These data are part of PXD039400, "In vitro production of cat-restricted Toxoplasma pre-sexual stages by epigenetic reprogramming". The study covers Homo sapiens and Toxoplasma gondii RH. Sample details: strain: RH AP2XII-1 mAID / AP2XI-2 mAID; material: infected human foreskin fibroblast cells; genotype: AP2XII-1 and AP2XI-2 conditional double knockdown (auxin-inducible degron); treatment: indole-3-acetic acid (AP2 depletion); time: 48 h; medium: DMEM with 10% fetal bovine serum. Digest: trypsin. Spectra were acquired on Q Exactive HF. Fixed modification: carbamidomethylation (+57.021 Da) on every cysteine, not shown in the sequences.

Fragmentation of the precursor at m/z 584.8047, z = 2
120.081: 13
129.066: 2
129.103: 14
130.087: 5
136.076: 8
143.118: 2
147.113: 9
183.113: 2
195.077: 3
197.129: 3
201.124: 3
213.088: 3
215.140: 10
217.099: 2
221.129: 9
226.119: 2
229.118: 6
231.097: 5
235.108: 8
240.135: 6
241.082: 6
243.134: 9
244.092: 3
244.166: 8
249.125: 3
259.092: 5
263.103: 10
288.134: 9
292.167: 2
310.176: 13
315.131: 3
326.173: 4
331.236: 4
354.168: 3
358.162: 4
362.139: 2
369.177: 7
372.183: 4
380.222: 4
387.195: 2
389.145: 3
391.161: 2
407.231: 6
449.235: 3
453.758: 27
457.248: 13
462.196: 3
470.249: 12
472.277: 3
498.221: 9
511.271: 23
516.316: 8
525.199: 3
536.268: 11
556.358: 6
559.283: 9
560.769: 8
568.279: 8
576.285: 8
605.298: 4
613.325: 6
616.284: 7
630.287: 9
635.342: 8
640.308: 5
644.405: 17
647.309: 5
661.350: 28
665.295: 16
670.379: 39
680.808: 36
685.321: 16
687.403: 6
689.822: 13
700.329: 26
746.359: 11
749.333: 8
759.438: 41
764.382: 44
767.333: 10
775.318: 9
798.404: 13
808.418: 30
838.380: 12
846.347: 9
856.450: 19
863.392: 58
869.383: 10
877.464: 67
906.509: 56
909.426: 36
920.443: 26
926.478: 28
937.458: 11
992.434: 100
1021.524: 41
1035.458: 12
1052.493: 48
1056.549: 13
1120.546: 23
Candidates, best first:
#1 FDFDKNAALK, 0.99
Error: +2.1 ppm
Matched intensity: 23%
Bonds covered: 8 of 9
Protein match: Elongation factor 2, putative (BN1205_043820, B6KID3)
Taxon: Toxoplasma gondii
Residues the ladder does not order: A8-L9
Fragment annotation: 120.081 F immonium, 129.103 y1-H2O, 130.087 y1-NH3, 147.113 y1, 235.108 a2, 263.103 b2, 331.236 y3, 380.222 y7 2+, 453.758 y8 2+, 511.271 y9 2+, 516.316 y5, 525.199 b4, 644.405 y6, 749.333 b6-H2O, 759.438 y7, 767.333 b6, 838.380 b7, 906.509 y8, 1021.524 y9